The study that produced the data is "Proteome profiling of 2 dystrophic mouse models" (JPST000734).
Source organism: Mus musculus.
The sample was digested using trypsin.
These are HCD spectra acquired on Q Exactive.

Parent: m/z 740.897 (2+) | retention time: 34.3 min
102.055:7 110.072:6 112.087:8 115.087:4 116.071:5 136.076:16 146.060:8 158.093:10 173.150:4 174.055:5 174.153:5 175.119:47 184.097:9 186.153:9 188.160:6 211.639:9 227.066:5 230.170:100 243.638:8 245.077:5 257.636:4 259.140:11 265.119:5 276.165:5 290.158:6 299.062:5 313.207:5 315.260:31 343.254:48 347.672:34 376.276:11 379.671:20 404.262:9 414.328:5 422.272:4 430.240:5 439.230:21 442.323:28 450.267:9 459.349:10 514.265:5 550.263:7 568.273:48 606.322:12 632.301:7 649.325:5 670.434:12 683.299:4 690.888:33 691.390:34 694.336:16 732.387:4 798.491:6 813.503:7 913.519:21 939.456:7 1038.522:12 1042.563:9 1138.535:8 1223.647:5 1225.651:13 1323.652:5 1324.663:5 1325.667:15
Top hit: (tmt)-IVK(succ)QDEYTR (prob. 0.90)
Molecular formula: C62[13C]4H106N15[15N]O22
Monoisotopic mass: 1479.7772 Da
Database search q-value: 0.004
Measured neutral mass: 1479.779 Da
Stretches of unproven order: none
Peak annotations:
102.06 → imm(E)
112.09 → imm(R-NH3)
136.08 → imm(Y)
158.09 → y1-NH3
175.12 → y1
230.17 → tag ion
259.14 → y2-NH3
276.17 → y2
315.26 → a1
343.25 → b1
414.33 → a2
439.23 → y3
442.32 → b2
550.26 → y4-H2O
568.27 → y4
670.43 → b3
683.30 → y5
732.39 → precursor-NH3^2
798.49 → b4
913.52 → b5
1042.56 → b6
1138.54 → y8